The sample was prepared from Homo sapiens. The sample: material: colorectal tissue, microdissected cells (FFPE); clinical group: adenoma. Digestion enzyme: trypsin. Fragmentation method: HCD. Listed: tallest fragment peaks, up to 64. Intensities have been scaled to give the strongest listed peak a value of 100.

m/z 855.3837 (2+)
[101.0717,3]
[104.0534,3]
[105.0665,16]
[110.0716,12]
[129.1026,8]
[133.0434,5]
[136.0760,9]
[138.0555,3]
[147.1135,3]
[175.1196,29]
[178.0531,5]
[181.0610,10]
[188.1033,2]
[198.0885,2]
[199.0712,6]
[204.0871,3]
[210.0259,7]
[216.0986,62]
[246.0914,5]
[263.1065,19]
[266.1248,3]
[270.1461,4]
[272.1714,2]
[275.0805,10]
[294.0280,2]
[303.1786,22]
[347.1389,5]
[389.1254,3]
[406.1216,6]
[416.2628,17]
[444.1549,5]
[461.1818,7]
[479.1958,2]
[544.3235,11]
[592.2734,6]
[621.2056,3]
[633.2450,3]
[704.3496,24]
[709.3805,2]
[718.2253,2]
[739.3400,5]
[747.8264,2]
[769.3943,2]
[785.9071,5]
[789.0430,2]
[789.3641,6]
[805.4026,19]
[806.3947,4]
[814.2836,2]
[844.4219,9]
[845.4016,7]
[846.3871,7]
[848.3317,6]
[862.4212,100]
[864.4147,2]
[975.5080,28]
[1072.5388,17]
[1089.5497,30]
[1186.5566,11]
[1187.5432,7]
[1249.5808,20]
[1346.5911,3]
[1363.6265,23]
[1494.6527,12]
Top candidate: SQMNC[Carbamidomethyl]NLGTC[Carbamidomethyl]QLQR - 0.99
Chemical formula: C65H112N24O24S3 | Theoretical neutral mass: 1708.7443 Da | Precursor mass error: +5.0 ppm | Explained intensity: 69% | Organism: Homo sapiens | Observed mass: 1708.753 Da | Residues the ladder does not order: S1-Q2
Explained peaks:
ion	m/z
y_7	862.4212
b_2	216.0986
y_9	1089.5497
y_1	175.1196
y_8	975.5080
y_5	704.3496
y_11	1363.6265
y_2	303.1786
y_10	1249.5808
y_6	805.4026
y_3	416.2628
y_12	1494.6527
y_4	544.3235
internal-NC[Carbamidomethyl]	275.0805
b_4	461.1818
y_7-NH3	845.4016
internal-MNC[Carbamidomethyl]	406.1216
b_2-NH3	199.0712
b_3	347.1389
imm. C(cam)	133.0434
b_4-NH3	444.1549
internal-MN	246.0914
internal-NC[Carbamidomethyl]N	389.1254
imm. Q	101.0717
y_11-NH3	1346.5911
imm. M	104.0534
b_6-NH3	718.2253
b_2-H2O	198.0885
a_2	188.1033